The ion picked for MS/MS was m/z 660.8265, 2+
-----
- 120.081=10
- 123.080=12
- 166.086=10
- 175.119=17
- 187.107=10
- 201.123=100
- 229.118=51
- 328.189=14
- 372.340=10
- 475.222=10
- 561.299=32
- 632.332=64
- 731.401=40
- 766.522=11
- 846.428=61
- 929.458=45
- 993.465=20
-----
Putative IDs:
1. DLVM[Oxidation]DVAAESVR: 99%
Precursor error: -0.5 ppm
Bond coverage: 7 of 11
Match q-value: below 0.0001
Taxon: Chlamydomonas reinhardtii
Measured neutral mass: 1319.638 Da
Stretches of unproven order: D1-L2, A8-V11
Fragment matches: a2 201.123; y6 632.332; y8 846.428; b2 229.118; y7 731.401; y5 561.299; y9 993.465; y1 175.119; b3 328.189; b4 475.222; int(SV) 187.107

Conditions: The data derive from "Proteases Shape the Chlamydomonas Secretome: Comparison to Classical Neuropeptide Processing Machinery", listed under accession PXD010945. The sample was taken from Chlamydomonas reinhardtii. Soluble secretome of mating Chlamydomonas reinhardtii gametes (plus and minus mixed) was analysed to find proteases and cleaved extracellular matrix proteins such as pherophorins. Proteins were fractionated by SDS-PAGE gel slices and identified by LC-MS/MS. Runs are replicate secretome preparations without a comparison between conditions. Experimental condition: material: soluble secretome of mating gametes; extract: SDS-PAGE gel slice, tryptic digest. The digesting enzyme was trypsin. Source instrument: Orbitrap Fusion.